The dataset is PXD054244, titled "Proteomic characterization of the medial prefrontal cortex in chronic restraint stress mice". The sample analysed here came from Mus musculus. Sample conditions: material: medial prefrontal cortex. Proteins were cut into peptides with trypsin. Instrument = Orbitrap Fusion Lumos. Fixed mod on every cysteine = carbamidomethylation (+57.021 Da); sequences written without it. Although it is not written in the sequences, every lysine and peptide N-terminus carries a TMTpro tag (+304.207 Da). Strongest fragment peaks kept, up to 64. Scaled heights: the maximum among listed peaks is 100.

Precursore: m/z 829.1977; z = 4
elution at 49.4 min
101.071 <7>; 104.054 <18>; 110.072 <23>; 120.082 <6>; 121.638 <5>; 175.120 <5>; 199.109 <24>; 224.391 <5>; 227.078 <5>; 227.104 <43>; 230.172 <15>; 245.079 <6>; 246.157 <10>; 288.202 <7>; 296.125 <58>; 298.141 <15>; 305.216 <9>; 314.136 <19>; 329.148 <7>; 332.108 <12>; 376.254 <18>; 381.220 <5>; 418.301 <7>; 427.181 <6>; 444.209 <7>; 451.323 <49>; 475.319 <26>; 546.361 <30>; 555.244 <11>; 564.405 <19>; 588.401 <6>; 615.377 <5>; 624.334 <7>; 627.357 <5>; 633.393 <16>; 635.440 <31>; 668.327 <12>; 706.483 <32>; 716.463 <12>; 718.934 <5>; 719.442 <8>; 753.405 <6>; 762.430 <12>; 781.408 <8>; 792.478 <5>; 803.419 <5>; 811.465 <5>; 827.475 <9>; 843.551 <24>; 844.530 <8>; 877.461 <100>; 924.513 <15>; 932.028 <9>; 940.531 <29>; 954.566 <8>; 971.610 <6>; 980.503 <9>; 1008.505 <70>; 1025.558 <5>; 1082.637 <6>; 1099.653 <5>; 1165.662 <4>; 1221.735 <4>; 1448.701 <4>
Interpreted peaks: 451.323: y1 | 564.405: y2 | 635.440: y3 | 706.483: y4 | 843.551: y5 | 971.610: y6 | 1099.653: y7 | 827.475: y12++ | 940.531: y14++ | 627.357: y14+++ | 376.254: b1 | 475.319: b2 | 546.361: b3 | 633.393: b4 | 762.430: b5 | 877.461: b6 | 1008.505: b7 | 954.566: y6-NH3 | 1082.637: y7-NH3 | 718.934: y10-NH3++ | 932.028: y14-NH3++ | 615.377: b4-H2O | 980.503: a7 | 199.109: internal-PE-CO | 227.104: internal-PE | 245.079: internal-ED | 296.125: internal-PES-H2O | 298.141: internal-PEA | 314.136: internal-PES | 329.148: internal-AEQ | 332.108: internal-SED | 427.181: internal-PEAE | 555.244: internal-PEAEQ | 668.327: internal-PEAEQL | 101.071: immonium Q | 104.054: immonium M | 110.072: immonium H | 305.216: intact tag
Best hit: AVASEDMPESLPEAEQLLQQHAAIK
P(correct): 0.99
Modifications: only the fixed ones
Chemical formula: C132[13C]14H239N33[15N]4O47S
Calculated monoisotopic mass: 3312.7521 Da
Explained intensity: 82%
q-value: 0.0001
Species: Mus musculus
Precursor neutral mass: 3312.762 Da
Order not fixed by the main ion series: P8-L11, P12-E13, A14-L18